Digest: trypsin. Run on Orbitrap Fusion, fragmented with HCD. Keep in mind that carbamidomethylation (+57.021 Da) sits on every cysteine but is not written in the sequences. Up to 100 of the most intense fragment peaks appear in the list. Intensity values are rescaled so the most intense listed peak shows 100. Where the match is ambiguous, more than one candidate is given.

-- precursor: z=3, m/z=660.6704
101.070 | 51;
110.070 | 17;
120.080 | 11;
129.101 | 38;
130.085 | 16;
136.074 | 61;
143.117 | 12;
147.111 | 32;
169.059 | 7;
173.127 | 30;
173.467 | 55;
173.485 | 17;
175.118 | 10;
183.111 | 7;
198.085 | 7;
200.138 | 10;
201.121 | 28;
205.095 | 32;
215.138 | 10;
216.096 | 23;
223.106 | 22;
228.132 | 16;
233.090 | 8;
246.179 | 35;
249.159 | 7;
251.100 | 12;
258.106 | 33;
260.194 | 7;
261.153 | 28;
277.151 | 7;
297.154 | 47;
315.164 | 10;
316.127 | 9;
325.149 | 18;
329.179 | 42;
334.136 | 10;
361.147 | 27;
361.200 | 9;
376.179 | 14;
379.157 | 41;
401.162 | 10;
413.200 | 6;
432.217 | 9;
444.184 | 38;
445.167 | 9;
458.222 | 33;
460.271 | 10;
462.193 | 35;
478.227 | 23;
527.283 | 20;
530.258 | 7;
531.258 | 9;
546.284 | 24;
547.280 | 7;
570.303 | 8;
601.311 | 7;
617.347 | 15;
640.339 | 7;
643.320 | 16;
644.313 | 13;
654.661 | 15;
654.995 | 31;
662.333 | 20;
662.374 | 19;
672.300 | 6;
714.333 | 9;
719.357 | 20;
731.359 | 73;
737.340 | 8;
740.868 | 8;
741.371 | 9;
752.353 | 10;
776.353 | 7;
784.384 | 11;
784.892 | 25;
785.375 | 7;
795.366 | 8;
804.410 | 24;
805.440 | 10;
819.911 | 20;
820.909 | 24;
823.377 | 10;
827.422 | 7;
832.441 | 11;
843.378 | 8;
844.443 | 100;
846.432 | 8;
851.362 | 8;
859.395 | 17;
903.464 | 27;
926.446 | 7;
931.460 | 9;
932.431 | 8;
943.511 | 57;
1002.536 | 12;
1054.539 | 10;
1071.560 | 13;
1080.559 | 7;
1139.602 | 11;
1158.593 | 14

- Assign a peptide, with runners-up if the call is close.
  QGGVASGFHHVLTNDVDVK (confidence 0.99)

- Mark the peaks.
  101.07 = a1, 110.07 = imm(H), 120.08 = imm(F), 129.10 = y1-18, 130.09 = y1-17, 147.11 = y1, 169.06 = b2-17, 198.09 = int ASG-18, 216.10 = int ASG, 228.13 = int GVA, 246.18 = y2, 315.16 = int GVAS, 325.15 = b4-17, 329.18 = int LTN, 361.20 = y3, 460.27 = y4, 530.26 = b11-18^2+, 570.30 = y10^2+, 654.66 = prec-18^3+, 655.00 = prec-17^3+, 672.30 = y6-17, 740.87 = y13^2+, 741.37 = y13^2+ 13C, 752.35 = b15-17^2+, 784.38 = y14^2+, 819.91 = y15^2+, 823.38 = b9-18, 859.40 = b17-17^2+, 903.46 = y8, 926.45 = y18^2+, 1002.54 = y9, 1139.60 = y10
Likely also present: YSQVLANGLDNK (2+), giving 251.10 = b2, 261.15 = y2, 376.18 = y3, 379.16 = b3, 478.23 = b4, 546.28 = y5, 731.36 = y7, 844.44 = y8, 943.51 = y9, 1071.56 = y10, 1158.59 = y11